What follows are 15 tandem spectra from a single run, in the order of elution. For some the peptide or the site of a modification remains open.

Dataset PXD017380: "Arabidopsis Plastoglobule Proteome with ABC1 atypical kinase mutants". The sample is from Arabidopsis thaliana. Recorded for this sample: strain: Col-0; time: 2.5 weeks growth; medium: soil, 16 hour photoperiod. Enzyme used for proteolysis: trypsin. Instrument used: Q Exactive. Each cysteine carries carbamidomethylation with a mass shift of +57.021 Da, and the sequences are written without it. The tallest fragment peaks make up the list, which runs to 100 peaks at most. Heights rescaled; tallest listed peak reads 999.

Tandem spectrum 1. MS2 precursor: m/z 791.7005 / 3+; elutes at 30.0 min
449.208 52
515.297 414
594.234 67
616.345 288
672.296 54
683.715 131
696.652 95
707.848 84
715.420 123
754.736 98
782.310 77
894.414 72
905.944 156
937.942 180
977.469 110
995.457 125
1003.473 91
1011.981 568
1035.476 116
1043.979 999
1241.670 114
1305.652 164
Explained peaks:
- y5, 515.297
- y6, 616.345
- y7, 715.420
- y9, 977.469
- y13, 1305.652
- y18++, 894.414
- y19++, 937.942
- y20++, 995.457
- y21++, 1043.979
- y19-CH4SO++, 905.944
- y21-CH4SO++, 1011.981
- y21-NH3++, 1035.476
Putative IDs:
1. ATNPDSNGSSHGTGLDM[Oxidation]VTPVSGR [90%]
PTMs: oxidation on M17 | Theoretical neutral mass: 2372.0663 Da | Explained intensity: 79% | Bond coverage: 9 of 23 | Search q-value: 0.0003 | Neutral mass: 2372.080 Da

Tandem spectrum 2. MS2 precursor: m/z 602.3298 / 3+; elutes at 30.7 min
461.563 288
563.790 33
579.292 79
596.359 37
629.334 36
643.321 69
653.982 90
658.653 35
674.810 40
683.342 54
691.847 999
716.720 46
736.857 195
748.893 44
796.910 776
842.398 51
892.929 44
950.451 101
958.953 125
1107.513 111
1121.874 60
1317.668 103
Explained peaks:
- y11++, 579.292
- y12++, 643.321
- y13++, 691.847
- y15++, 796.910
- y13-NH3++, 683.342
Putative IDs:
1. VLPLPQGRPNSAPSDTR [90%]
PTMs: none | Theoretical neutral mass: 1803.9591 Da | Explained intensity: 58% | Bond coverage: 4 of 16 | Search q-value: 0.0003 | Neutral mass: 1803.968 Da

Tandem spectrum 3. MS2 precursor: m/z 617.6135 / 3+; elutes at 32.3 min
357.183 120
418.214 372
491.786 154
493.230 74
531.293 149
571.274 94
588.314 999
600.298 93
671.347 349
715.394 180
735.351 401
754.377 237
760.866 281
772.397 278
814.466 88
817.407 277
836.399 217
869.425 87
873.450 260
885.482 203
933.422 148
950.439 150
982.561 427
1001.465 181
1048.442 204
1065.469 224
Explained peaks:
- y4, 531.293
- y5, 588.314
- y6, 735.351
- y7, 836.399
- y8, 950.439
- y9, 1065.469
- b6, 571.274
- y6-CH4SO, 671.347
- y7-CH4SO, 772.397
- y8-NH3, 933.422
- y9-CH4SO, 1001.465
- y9-NH3, 1048.442
Putative IDs:
1. VDALGDSQDNTM[Oxidation]GLENR [90%]
PTMs: oxidation on M12 | Theoretical neutral mass: 1849.8112 Da | Explained intensity: 54% | Bond coverage: 7 of 16 | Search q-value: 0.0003 | From protein: Probable nucleolar protein 5-2 (NOP5-2, Q9MAB3) | Neutral mass: 1849.819 Da

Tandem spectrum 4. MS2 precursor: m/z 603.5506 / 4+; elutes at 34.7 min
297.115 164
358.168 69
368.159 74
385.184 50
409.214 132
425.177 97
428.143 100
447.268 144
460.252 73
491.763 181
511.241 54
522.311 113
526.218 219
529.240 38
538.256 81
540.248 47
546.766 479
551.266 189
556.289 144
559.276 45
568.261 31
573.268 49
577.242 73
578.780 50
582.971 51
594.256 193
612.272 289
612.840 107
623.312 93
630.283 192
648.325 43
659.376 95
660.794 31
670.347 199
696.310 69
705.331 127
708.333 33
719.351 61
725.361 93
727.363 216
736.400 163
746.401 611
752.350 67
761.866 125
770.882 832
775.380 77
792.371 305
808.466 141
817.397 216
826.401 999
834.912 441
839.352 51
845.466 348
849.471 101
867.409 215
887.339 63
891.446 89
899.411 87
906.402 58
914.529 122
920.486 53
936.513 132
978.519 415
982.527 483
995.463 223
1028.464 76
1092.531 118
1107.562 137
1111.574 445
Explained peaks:
- y3, 409.214
- y4, 522.311
- y6, 746.401
- y7, 845.466
- y8, 982.527
- y8++, 491.763
- y9, 1111.574
- y9++, 556.289
- y10++, 612.840
- y11++, 670.347
- y12++, 727.363
- y13++, 770.882
- y14++, 834.912
- y15++, 891.446
- b4, 385.184
- b6, 529.240
- b7, 630.283
- y13-H2O++, 761.866
- y14-NH3++, 826.401
- b3-NH3, 297.115
- b4-NH3, 368.159
- b5-NH3, 425.177
- b7-H2O, 612.272
- b8-H2O, 725.361
Putative IDs:
1. QQGAGSTIQSNDIEHVSHLFSR [99%]
PTMs: none | Theoretical neutral mass: 2410.1625 Da | Explained intensity: 55% | Bond coverage: 14 of 21 | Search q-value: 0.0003 | Neutral mass: 2410.173 Da

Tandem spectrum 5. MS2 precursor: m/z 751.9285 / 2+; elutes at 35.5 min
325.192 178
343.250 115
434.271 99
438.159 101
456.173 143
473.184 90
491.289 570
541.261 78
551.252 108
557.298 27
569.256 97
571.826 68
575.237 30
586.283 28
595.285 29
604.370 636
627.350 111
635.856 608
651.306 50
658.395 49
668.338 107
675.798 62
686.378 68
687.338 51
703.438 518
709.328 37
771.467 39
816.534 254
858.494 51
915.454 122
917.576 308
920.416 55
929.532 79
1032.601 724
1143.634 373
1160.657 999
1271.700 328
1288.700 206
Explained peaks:
- y4, 434.271
- y5, 491.289
- y6, 604.370
- y7, 703.438
- y8, 816.534
- y9, 917.576
- y10, 1032.601
- y11, 1160.657
- y12, 1288.700
- b5, 586.283
- b6, 687.338
- y11-NH3, 1143.634
- y11-H2O++, 571.826
- y12-NH3, 1271.700
- y12-H2O++, 635.856
- y13-H2O++, 686.378
- b3-H2O, 325.192
- b5-NH3, 569.256
Putative IDs:
1. ITQQDTLVIGSLSK [99%]
PTMs: none | Theoretical neutral mass: 1501.8352 Da | Explained intensity: 80% | Bond coverage: 9 of 13 | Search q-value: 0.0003 | Neutral mass: 1501.842 Da

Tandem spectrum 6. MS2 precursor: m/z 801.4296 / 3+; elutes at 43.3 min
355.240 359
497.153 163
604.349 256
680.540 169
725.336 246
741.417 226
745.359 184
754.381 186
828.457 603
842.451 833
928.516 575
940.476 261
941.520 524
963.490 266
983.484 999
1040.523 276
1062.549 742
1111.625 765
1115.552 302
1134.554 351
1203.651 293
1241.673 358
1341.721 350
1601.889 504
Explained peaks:
- y5, 604.349
- y6, 741.417
- y7, 842.451
- y8, 941.520
- y10, 1111.625
- y12, 1341.721
- y18++, 983.484
Putative IDs:
1. LPILSSYTDATEGLVTHGWITK [90%]
PTMs: none | Theoretical neutral mass: 2401.2529 Da | Explained intensity: 40% | Bond coverage: 7 of 21 | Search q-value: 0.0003 | Neutral mass: 2401.267 Da

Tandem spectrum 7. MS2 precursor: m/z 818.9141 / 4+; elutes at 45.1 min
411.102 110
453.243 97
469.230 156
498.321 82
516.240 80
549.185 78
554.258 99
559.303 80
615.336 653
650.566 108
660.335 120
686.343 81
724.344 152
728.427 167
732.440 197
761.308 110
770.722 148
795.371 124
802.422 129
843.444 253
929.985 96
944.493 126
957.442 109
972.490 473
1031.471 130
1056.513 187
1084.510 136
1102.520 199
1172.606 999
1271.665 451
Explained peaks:
- y5, 615.336
- y6, 728.427
- y7, 843.444
- y8, 972.490
- y10, 1172.606
- y11, 1271.665
- b9, 1031.471
- b10, 1102.520
- b10-H2O, 1084.510
- int(IPEE), 469.230
Putative IDs:
1. ELVDDLAM[Oxidation]QAVANPQVQYVSIEDIPEEIK [90%]
PTMs: oxidation on M8 | Theoretical neutral mass: 3271.6170 Da | Explained intensity: 61% | Bond coverage: 8 of 28 | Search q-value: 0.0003 | Neutral mass: 3271.627 Da

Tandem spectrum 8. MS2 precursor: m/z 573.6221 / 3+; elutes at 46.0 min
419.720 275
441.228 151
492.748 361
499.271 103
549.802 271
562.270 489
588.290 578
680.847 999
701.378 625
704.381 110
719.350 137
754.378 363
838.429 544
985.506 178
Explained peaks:
- y3, 441.228
- y4, 588.290
- y5, 701.378
- y6, 838.429
- y6++, 419.720
- y7, 985.506
- y8++, 549.802
- y10++, 680.847
- y11++, 754.378
Putative IDs:
1. NPFFDLFHLFHER [99%]
PTMs: none | Theoretical neutral mass: 1717.8365 Da | Explained intensity: 77% | Bond coverage: 8 of 12 | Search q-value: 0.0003 | Neutral mass: 1717.844 Da

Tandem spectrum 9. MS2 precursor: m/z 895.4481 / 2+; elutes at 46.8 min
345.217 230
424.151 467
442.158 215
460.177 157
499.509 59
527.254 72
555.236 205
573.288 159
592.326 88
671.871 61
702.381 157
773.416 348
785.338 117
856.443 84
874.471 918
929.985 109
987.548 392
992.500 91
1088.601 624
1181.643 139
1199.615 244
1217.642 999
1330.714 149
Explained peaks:
- y6, 702.381
- y7, 773.416
- y8, 874.471
- y9, 987.548
- y10, 1088.601
- y11, 1217.642
- y12, 1330.714
- y11-H2O, 1199.615
- b5-H2O, 442.158
- b6-H2O, 555.236
- b8-H2O, 785.338
Putative IDs:
1. [Gln->pyro-Glu]-QSSSSIETLTAEIDGLR [90%]
PTMs: cyclisation to pyroglutamate on the N-terminus | Theoretical neutral mass: 1788.8741 Da | Explained intensity: 72% | Bond coverage: 7 of 16 | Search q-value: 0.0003 | Neutral mass: 1788.882 Da

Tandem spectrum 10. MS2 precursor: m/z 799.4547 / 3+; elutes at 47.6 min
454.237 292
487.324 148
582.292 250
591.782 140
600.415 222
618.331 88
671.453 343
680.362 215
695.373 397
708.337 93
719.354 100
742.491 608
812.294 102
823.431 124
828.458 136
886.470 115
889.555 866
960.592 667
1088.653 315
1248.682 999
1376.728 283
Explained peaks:
- y4, 487.324
- y5, 600.415
- y6, 671.453
- y7, 742.491
- y8, 889.555
- y9, 960.592
- y10, 1088.653
- y11, 1248.682
- y12, 1376.728
- y12-NH3++, 680.362
- int(PVAADQ), 582.292
Putative IDs:
1. ILVPVAADQIQCQAFAALQVLK [90%]
PTMs: only the fixed ones | Theoretical neutral mass: 2395.3297 Da | Explained intensity: 76% | Bond coverage: 9 of 21 | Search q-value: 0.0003 | Neutral mass: 2395.342 Da

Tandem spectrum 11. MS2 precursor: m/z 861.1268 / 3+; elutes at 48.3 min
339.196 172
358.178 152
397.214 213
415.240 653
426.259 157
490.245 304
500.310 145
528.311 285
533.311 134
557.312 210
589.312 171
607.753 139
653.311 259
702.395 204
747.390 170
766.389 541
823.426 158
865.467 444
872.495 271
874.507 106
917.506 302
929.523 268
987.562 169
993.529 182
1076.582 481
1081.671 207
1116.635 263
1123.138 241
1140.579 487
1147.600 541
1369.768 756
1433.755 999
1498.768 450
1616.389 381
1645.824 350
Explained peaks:
- y4, 490.245
- y5, 653.311
- y6, 766.389
- y7, 865.467
- y9, 993.529
- y10, 1140.579
- b5, 528.311
- y5-CH4SO, 589.312
- y6-CH4SO, 702.395
- y9-CH4SO, 929.523
- b4-H2O, 397.214
- a5, 500.310
- int(PLM[Oxidation]), 358.178
- int(PIGAAF), 557.312
Putative IDs:
1. TIAEIPIGAAFPLM[Oxidation]FGAVLYPM[Oxidation]AR [90%]
PTMs: oxidation on M14 and oxidation on M22 | Theoretical neutral mass: 2580.3484 Da | Explained intensity: 35% | Bond coverage: 7 of 23 | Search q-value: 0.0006 | Neutral mass: 2580.359 Da

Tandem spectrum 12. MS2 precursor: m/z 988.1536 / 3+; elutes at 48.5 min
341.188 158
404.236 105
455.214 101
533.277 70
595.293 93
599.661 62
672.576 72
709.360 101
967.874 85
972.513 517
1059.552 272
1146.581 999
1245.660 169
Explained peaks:
- y4, 404.236
- y5, 533.277
- y9, 972.513
- y10, 1059.552
- y11, 1146.581
- y12, 1245.660
- b3, 341.188
- b6-H2O, 595.293
- b7-NH3, 709.360
Putative IDs:
1. [Acetyl]-ANLNSAIDSVFWDQNVSSPQTLEGTAR [60%]
2. another sequence or form [40%]
Neutral mass: 2961.439 Da

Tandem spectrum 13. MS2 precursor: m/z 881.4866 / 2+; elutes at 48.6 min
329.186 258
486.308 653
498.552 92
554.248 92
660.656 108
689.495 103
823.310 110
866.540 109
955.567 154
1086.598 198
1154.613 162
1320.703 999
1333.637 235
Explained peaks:
- y4, 486.308
- y8, 955.567
- y9, 1086.598
- y11, 1320.703
- b3, 329.186
Putative IDs:
1. SQLLSFMDQLIPTIR [90%]
PTMs: none | Theoretical neutral mass: 1760.9495 Da | Explained intensity: 69% | Bond coverage: 5 of 14 | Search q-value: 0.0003 | Neutral mass: 1760.959 Da

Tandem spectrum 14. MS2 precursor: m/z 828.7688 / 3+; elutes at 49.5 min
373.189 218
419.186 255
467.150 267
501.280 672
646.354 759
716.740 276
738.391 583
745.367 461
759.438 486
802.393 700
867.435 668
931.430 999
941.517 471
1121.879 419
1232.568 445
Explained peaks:
- y4, 501.280
- y6, 745.367
- y6++, 373.189
- y7, 802.393
- y8, 931.430
- y11, 1232.568
- b9, 941.517
- y7-CH4SO, 738.391
- y8-CH4SO, 867.435
Putative IDs:
1. VLNMVDGVLLVVDSVEGPM[Oxidation]PQTR [90%]
PTMs: oxidation on M19 | Theoretical neutral mass: 2483.2764 Da | Explained intensity: 68% | Bond coverage: 6 of 22 | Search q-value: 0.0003 | Neutral mass: 2483.285 Da

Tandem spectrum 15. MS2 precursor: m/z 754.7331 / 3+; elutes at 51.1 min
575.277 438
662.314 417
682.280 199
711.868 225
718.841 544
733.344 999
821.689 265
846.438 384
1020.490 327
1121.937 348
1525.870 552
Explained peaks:
- y5, 575.277
- y6, 662.314
- y7, 733.344
- y8, 846.438
- y10, 1020.490
Putative IDs:
1. EIMPILMSTLISSLASPSSER [90%]
PTMs: none | Theoretical neutral mass: 2261.1647 Da | Explained intensity: 55% | Bond coverage: 5 of 20 | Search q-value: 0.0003 | Neutral mass: 2261.177 Da